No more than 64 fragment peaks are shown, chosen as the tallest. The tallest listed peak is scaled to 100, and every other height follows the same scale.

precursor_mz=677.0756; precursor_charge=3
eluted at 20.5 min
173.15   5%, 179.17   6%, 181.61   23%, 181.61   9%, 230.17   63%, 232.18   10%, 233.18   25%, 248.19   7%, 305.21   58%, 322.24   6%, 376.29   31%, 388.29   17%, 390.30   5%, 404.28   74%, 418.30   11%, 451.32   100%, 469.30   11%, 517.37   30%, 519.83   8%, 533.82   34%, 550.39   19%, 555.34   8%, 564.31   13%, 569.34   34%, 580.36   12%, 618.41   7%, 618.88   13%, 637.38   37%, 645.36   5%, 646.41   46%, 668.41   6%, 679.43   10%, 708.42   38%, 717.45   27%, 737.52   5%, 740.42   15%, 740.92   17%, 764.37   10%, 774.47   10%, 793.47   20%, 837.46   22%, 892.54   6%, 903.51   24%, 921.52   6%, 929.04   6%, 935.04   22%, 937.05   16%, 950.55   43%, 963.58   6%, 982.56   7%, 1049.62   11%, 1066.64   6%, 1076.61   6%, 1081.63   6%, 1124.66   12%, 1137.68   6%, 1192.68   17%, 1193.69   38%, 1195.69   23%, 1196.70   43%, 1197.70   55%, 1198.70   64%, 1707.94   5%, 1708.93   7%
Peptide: [+304.2071]-K[+304.2071]AEEAVNEVK[+304.2071], high, 99%
Chemical formula: C71[13C]21H156N16[15N]6O27 | Matched intensity: 28% | Bonds covered: 8 of 9
Ions assigned:
y1 451.32
cleaved tag 305.21
b5 2+ 569.34
b4 2+ 533.82
y4 793.47
y2 550.39
b8 2+ isotope 740.92
b8 2+ 740.42
b6 2+ 618.88
b3 2+ 469.30
b4-NH3 1049.62
y3 679.43
b4 1066.64
y5 892.54
b5 1137.68
y6 963.58
b1 737.52

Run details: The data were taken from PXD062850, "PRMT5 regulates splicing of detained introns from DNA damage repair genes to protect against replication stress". organism=Homo sapiens. The sample: material: Merkel cell carcinoma cells. Enzymatic digestion was performed using trypsin. Mass spectrometer: Orbitrap Eclipse. Fragmentation method: HCD.